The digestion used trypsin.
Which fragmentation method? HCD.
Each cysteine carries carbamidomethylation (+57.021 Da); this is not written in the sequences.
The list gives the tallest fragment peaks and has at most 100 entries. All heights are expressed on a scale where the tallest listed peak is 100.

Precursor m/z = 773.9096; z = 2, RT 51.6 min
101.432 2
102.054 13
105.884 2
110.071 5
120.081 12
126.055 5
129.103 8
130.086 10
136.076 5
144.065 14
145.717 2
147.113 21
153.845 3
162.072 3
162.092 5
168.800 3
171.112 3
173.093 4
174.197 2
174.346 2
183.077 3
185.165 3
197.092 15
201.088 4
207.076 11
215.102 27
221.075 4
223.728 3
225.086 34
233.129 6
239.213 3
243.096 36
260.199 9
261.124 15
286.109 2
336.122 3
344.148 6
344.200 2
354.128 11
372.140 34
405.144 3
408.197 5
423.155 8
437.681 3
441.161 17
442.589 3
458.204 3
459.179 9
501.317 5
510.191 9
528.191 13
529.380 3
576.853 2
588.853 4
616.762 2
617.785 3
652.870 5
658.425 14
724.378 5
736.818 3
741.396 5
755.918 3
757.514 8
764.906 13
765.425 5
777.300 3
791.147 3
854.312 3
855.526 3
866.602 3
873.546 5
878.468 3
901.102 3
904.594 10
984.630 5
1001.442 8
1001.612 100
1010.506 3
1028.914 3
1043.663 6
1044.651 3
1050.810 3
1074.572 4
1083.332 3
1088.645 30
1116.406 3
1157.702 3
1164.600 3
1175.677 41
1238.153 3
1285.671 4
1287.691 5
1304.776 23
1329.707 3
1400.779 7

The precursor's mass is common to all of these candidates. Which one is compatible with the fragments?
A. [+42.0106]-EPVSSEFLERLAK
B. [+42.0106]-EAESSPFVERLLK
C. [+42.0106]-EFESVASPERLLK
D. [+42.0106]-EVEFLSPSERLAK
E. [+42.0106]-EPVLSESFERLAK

Answer: B ([+42.0106]-EAESSPFVERLLK). Matches among the b and y ions: 1 for A, 11 for B, 4 for C, 1 for D and 1 for E.

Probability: 99%
Interpreted peaks:
102.054 imm(E)
120.081 imm(F)
129.103 y1-H2O
130.086 y1-NH3
144.065 a1
147.113 y1
173.093 AE-CO internal
183.077 AE-H2O internal
201.088 AE internal
215.102 a2
225.086 b2-H2O
243.096 b2
260.199 y2
344.148 a3
354.128 b3-H2O
372.140 b3
441.161 b4-H2O
501.317 y8 2+
528.191 b5-H2O
529.380 y4
652.870 y11 2+
658.425 y5
764.906 prec-H2O 2+
1001.612 y8
1088.645 y9
1175.677 y10
1287.691 y11-NH3